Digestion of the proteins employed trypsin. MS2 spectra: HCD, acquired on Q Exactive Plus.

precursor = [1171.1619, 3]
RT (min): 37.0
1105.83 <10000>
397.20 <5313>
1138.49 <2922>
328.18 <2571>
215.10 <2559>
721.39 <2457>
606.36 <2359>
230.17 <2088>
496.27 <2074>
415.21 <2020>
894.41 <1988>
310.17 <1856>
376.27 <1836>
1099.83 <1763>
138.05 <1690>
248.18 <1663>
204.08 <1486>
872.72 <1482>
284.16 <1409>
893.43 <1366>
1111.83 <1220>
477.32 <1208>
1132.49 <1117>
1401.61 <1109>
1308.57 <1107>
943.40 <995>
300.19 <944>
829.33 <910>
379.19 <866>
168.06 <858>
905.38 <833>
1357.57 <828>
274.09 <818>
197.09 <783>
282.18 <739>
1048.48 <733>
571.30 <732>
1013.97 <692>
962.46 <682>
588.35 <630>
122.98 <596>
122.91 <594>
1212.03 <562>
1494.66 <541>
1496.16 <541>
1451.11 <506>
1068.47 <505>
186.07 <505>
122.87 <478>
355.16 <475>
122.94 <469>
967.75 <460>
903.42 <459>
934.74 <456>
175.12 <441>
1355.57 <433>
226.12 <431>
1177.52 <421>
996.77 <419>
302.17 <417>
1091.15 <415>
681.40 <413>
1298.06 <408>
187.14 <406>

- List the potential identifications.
  [Acetyl]-ATLSVGEPQEMEVDRRGES[Phospho]EES[Phospho]GDDETK[TMT6plex]
Probability: 0.99

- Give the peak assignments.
  b2-H2O (197.09), b2 (215.10), int. PQ (226.12), cleaved tag (230.17), int. TLS-H2O (284.16), a3 (300.19), int. TLS (302.17), b3-H2O (310.17), b3 (328.18), int. EPQ (355.16), y1 (376.27), b4-H2O (397.20), b4 (415.21), y2 (477.32), b5-H2O (496.27), b6 (571.30), y3-H2O (588.35), y3 (606.36), y4 (721.39), y6 (893.43), y14-H3PO4^2+ (943.40), y7-H3PO4 (962.46), b18^2+ (1013.97), b19-H3PO4^2+ (1048.48), precursor-H3PO4^3+ (1138.49), b21-H3PO4^2+ (1177.52), y21-H3PO4^2+ (1357.57)

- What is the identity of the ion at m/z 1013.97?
  m/z 1013.97 is due to b18^2+, that is, the first 18 residues (ATLSVGEPQEMEVDRRGE), charge 2+.

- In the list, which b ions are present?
  b2, b3, b4, b6 and b18.

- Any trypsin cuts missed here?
  Uncut after R15 and R16; total 2.